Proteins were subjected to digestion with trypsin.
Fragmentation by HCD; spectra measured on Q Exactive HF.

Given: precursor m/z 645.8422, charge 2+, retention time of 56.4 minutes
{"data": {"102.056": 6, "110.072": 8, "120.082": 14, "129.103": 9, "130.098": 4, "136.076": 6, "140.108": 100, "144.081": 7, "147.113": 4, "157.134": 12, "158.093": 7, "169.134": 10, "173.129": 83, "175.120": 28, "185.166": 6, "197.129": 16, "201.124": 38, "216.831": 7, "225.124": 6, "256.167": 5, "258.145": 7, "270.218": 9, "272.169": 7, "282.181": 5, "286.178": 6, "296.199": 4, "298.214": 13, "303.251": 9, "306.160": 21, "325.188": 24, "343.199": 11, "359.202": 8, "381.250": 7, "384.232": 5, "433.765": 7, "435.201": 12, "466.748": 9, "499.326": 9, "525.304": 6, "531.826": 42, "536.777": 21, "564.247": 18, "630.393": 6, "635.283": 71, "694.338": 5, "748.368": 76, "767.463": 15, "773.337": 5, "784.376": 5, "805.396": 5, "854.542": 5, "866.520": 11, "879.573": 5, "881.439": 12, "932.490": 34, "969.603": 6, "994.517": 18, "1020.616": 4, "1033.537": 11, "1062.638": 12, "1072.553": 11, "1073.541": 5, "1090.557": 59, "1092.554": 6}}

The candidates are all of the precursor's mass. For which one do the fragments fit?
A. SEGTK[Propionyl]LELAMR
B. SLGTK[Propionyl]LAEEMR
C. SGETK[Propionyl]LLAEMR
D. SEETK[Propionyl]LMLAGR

The answer is B. Matched b and y ions by option: 2 for A, 12 for B, 3 for C and 1 for D.

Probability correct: 90%
Interpreted peaks: y1+ 175.120, y2+ 306.160, y3+ 435.201, y4+ 564.247, y5+ 635.283, y6+ 748.368, y7+ 932.490, y7++ 466.748, y8+ 1033.537, y9+ 1090.557, b2+ 201.124, b3+ 258.145, y1-NH3+ 158.093, y9-H2O+ 1072.553, y9-NH3+ 1073.541, y9-H2O++ 536.777, b5-H2O+ 525.304, a2+ 173.129, internal K[Propionyl]L-CO 270.218, internal TK[Propionyl] 286.178, internal K[Propionyl]L 298.214, internal GTK[Propionyl]-H2O 325.188, internal GTK[Propionyl] 343.199, immonium E 102.056